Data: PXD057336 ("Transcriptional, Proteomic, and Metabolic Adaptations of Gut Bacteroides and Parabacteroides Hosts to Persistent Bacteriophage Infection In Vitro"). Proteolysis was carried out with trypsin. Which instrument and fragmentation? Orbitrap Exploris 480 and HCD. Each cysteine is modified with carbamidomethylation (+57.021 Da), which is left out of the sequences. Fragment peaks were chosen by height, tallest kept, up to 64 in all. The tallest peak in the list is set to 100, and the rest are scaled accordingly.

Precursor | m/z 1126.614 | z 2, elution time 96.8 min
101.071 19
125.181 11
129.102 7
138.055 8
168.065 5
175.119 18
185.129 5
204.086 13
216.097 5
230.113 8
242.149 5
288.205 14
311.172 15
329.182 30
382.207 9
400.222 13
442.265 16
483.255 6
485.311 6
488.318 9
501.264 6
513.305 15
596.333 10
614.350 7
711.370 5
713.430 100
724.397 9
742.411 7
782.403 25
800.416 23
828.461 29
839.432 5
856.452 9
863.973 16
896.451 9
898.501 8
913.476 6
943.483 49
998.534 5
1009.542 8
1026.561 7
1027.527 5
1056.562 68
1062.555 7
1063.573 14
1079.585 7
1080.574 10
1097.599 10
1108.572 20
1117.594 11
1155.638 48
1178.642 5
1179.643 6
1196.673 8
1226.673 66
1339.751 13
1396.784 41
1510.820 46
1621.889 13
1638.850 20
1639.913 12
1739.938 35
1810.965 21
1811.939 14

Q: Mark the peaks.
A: y6 (713.430) | y9 (1056.562) | y11 (1226.673) | y8 (943.483) | y10 (1155.638) | y14 (1510.820) | y13 (1396.784) | y16 (1739.938) | b3 (329.182) | y7 (828.461) | y17 (1810.965) | Imm-Q (101.071) | y1 (175.119) | b4 (442.265) | b3-H2O (311.172) | b5 (513.305) | y2 (288.205) | internal-SQLA (400.222) | y12 (1339.751) | b11 (1097.599) | b6-H2O (596.333) | b11-NH3 (1080.574) | b8 (856.452) | y4 (488.318) | b7-H2O (724.397) | b9-NH3 (896.451) | b10-NH3 (1009.542) | internal-TQ (230.113) | b12 (1196.673) | b10 (1026.561) | b6 (614.350) | b7 (742.411) | b11-H2O (1079.585) | b9 (913.476) | b12-NH3 (1179.643) | a5 (485.311) | internal-LA (185.129) | b8-NH3 (839.432) | internal-QL (242.149) | b12-H2O (1178.642) | internal-SQ (216.097)

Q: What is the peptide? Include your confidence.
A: {"LSQLATQNGLAVIDDPQSIIR": "99%"}

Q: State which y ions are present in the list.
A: y1, y2, y4, y6, y7, y8, y9, y10, y11, y12, y13, y14, y16 and y17.

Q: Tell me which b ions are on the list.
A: b3, b4, b5, b6, b7, b8, b9, b10, b11 and b12.